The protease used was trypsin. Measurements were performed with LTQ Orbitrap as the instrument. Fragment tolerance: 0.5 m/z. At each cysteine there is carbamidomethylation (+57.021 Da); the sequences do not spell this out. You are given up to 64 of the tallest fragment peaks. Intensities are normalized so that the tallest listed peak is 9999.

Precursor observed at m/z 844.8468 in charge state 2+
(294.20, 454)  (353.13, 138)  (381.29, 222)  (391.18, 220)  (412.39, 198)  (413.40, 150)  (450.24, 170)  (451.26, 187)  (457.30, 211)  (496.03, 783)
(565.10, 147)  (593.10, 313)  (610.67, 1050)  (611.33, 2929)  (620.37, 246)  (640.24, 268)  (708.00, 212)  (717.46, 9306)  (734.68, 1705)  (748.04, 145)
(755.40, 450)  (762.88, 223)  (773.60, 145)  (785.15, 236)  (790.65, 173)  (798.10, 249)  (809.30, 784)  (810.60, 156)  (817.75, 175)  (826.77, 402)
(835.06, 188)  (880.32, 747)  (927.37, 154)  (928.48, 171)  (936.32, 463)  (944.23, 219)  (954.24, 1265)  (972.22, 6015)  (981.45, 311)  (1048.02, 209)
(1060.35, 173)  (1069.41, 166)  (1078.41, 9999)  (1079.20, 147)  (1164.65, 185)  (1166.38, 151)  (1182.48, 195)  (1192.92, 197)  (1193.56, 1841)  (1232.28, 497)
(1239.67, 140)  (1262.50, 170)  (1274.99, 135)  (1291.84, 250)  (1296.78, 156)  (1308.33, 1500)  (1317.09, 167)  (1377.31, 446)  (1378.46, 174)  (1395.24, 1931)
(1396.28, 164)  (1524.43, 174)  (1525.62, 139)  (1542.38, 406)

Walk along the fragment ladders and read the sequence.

At charge 2+, a precursor m/z of 844.8468 gives a neutral mass of 1687.679 Da.

y ions in order from the C-terminus, measured from water plus a proton (19.018):
y2 294.20: +275.18 = a gap, perhaps C(+57.02) + D, or F + K/Q, or K/Q + M(+15.99)
y3 457.30: +163.10 = Y
y4 620.37: +163.07 = Y
y5 717.46: +97.09 = P
y6 880.32: +162.86 = Y
y7 981.45: +101.13 = T
y8 1078.41: +96.96 = P
y9 1193.56: +115.15 = D
y10 1308.33: +114.77 = D
From the last y ion to the intact peptide (MH+): 380.36 = an unassigned stretch

For the b series, read from the N-terminus and start from a proton (1.007):
b 496.03: +495.02 = an unassigned stretch
b 611.33: +115.30 = D
b 708.00: +96.67 = P
b 809.30: +101.30 = T
b 972.22: +162.92 = Y
b 1232.28: +260.06 = a gap, perhaps E + M, or F + L/I, or L/I + M(+15.99), or P + Y
b 1395.24: +162.96 = Y
b 1542.38: +147.14 = F
From the last b ion to the whole peptide (MH+ - H2O): 128.30 = K/Q

Result: <380.36>DDPTYPYYF(K/Q), incomplete where a mass is shown.

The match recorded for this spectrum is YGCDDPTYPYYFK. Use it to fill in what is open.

YGC[Carbamidomethyl] accounts for the 380.36 gap (calc. 380.115).
The whole peptide comes to 1687.686 Da, against 1687.679 measured.

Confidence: 0.99
Identified fragments: 294.20 is y2, 457.30 is y3, 620.37 is y4, 717.46 is y5, 880.32 is y6, 981.45 is y7, 1078.41 is y8, 1193.56 is y9, 1308.33 is y10, 734.68 is y11++, 496.03 is b4, 611.33 is b5, 708.00 is b6, 809.30 is b7, 972.22 is b8, 1232.28 is b10, 1395.24 is b11, 1542.38 is b12, 593.10 is b5-H2O, 954.24 is b8-H2O, 1377.31 is b11-H2O, 944.23 is a8, 1378.46 is b11-H2O iso1, 1396.28 is b11 iso1